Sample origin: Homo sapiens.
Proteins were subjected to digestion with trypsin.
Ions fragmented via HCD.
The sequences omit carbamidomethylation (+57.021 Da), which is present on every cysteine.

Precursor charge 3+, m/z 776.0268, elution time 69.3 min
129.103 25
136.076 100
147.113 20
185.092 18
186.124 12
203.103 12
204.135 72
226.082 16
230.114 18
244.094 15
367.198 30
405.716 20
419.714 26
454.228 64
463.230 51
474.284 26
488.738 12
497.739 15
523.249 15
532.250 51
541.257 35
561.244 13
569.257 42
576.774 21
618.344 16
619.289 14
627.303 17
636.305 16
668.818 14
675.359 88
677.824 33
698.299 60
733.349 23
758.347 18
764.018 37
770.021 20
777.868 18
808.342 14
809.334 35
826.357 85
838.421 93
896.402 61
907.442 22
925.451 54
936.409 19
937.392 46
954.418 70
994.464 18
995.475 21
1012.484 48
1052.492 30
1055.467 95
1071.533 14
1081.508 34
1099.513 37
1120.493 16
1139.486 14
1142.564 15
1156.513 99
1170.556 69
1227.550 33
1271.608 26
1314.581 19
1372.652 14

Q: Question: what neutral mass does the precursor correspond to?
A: Applying (m/z − 1.00728) × 3 yields 2325.059 Da.

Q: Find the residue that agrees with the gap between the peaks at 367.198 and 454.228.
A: The spacing comes out at 87.030. That corresponds to serine (S), residue mass 87.032.

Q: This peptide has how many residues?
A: It has 22 residues.

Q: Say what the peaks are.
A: y1 147.113 | y2 204.135 | y3 367.198 | y4 454.228 | y5 569.257 | y6 698.299 | y7 826.357 | y8 954.418 | y9 1055.467 | y10 1156.513 | y11 1227.550 | y12 1314.581 | b4 474.284 | b7 675.359 | b8 838.421 | b8²⁺ 419.714 | b9 925.451 | b9²⁺ 463.230 | b10 1012.484 | b11 1099.513 | b12 1170.556 | b13 1271.608 | b13²⁺ 636.305 | b14 1372.652 | y1-H2O 129.103 | y2-H2O 186.124 | y7-H2O 808.342 | y7-NH3 809.334 | y8-H2O 936.409 | y8-NH3 937.392 | y10-NH3 1139.486 | b9-H2O 907.442 | b10-H2O²⁺ 497.739 | b11-H2O 1081.508 | b11-H2O²⁺ 541.257 | b12-H2O²⁺ 576.774 | b13-H2O²⁺ 627.303 | b14-H2O²⁺ 677.824 | a12 1142.564 | precursor-H2O³⁺ 770.021 | internal-TT-H2O 185.092 | internal-TT 203.103 | internal-TQ 230.114 | immonium Y 136.076

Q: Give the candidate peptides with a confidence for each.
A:
1) RGFLGSGYSSSATTQQEN(deam)SYGK, confident, 99%

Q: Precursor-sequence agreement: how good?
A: That is an error of +3.3 ppm, since the calculated m/z is 776.0243.